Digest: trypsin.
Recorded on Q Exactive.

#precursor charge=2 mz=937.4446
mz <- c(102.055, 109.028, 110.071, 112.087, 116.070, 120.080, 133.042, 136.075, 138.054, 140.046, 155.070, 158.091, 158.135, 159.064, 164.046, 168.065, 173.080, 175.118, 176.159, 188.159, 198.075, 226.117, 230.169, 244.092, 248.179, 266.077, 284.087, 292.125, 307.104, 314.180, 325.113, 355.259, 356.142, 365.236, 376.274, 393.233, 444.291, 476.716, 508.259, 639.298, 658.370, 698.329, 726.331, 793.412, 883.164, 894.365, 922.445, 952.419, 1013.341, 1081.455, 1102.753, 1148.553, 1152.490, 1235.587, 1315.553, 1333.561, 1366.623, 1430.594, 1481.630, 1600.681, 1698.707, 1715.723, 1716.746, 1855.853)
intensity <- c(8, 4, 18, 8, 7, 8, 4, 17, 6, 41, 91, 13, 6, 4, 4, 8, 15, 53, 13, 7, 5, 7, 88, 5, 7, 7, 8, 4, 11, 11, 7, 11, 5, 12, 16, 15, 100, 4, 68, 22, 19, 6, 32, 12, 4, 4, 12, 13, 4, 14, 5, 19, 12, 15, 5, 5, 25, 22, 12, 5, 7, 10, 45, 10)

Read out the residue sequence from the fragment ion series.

Precursor: m/z 937.4446; charge: 2+; neutral mass: 1872.875 Da.

We read the y series from the C-terminus, starting from water plus a proton (19.018):
y1 175.118: +156.100 = R
y(n) 444.291: +269.173 = a gap that could be L/I + R
y(n) 793.412: +349.121 = a stretch of undetermined residues
y(n) 922.445: +129.033 = E
y(n) 1148.553: +226.108 = a gap that could be E + P
y(n) 1235.587: +87.034 = S
y(n) 1366.623: +131.036 = M
y(n) 1481.630: +115.007 = D
The last y ion falls 392.25 short of MH+, which corresponds to Y with the terminal +229.16

b series, read from the N-terminus, beginning at a proton (1.007):
b1 393.233: +392.226 = Y with the terminal +229.16
b2 508.259: +115.026 = D
b3 639.298: +131.039 = M
b4 726.331: +87.033 = S
b6 952.419: +226.088 = a gap that could be E + P
b7 1081.455: +129.036 = E
b8 1152.490: +71.035 = A
b9 1315.553: +163.063 = Y
b10 1430.594: +115.041 = D
b12 1600.681: +170.087 = a gap that could be A + V, or G + L/I
Interval from the last b ion to the full peptide (MH+ less H2O): 255.19 = a stretch of undetermined residues

Between the cleavages of b 1600.681 and y 175.118, by the precursor mass: 99.09 = V

That gives [+229.1629]-YDMS[226.088]EAYD[170.087]VR; these steps do not settle the rest.

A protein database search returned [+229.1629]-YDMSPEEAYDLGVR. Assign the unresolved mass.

226.088 = PE (calculated 226.095)
170.087 = LG (calculated 170.106)
The peptide's calculated mass is 1872.877 Da.

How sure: confident
Peak annotations: 102.055 immonium E, 112.087 immonium R-NH3, 136.075 immonium Y, 158.091 y_1-NH3, 175.118 y_1, 230.169 cleaved tag, 314.180 y_3-NH3, 356.142 internal PEE, 365.236 a_1, 393.233 b_1, 444.291 y_4, 508.259 b_2, 639.298 b_3, 726.331 b_4, 793.412 y_7, 922.445 y_8, 952.419 b_6, 1081.455 b_7, 1148.553 y_10, 1152.490 b_8, 1235.587 y_11, 1315.553 b_9, 1366.623 y_12, 1430.594 b_10, 1481.630 y_13, 1600.681 b_12